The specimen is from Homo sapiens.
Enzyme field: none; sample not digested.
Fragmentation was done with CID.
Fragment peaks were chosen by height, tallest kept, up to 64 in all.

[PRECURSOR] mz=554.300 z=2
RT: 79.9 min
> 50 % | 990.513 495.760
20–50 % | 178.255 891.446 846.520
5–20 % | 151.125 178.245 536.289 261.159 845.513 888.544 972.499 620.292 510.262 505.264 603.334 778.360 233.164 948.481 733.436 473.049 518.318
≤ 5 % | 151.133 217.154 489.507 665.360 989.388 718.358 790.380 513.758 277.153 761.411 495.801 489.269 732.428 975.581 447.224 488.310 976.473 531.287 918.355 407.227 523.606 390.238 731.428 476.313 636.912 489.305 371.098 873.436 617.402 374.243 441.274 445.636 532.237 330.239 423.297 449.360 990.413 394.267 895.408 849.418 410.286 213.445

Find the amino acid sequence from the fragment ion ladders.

Precursor: m/z 554.300; charge: 2+; neutral mass: 1106.585 Da.

Here is the y series, read from the C-terminus and starting from water plus a proton (19.018):
y2 217.154: +198.136 = possibly V + V
y3 330.239: +113.085 = L/I
y5 488.310: +158.071 = a mass that would fit A + S, or G + T
y6 603.334: +115.024 = D
y7 718.358: +115.024 = D
Going from the last y ion to the whole peptide (MH+): 389.23 = an unread stretch

The b-ion series, read from the N-terminus, with a start of 1.007 (one proton):
b2 277.153: +276.146 = a mass that would fit L/I + Y
b3 390.238: +113.085 = L/I
b4 505.264: +115.026 = D
b5 620.292: +115.028 = D
b7 778.360: +158.068 = a mass that would fit A + S, or G + T
b8 891.446: +113.086 = L/I
b9 990.513: +99.067 = V
The gap from the last b ion to the whole peptide (MH+, less water) is 99.07, which corresponds to V

Sequence with mass gaps: [276.146 Da]LDD[158.068 Da]LVV. L = Leu or Ile.

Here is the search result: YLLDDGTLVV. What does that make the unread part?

The gap of 276.146 is YL, calculated 276.147.
The gap of 158.068 is GT, calculated 158.069.
The whole peptide comes to 1106.586 Da, against 1106.585 measured.

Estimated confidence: 0.99
Peak labels:
| m/z | ion |
|---|---|
| 217.154 | y2 |
| 277.153 | b2 |
| 330.239 | y3 |
| 390.238 | b3 |
| 488.310 | y5 |
| 505.264 | b4 |
| 603.334 | y6 |
| 620.292 | b5 |
| 718.358 | y7 |
| 778.360 | b7 |
| 873.436 | b8-18 |
| 891.446 | b8 |
| 972.499 | b9-18 |
| 990.513 | b9 |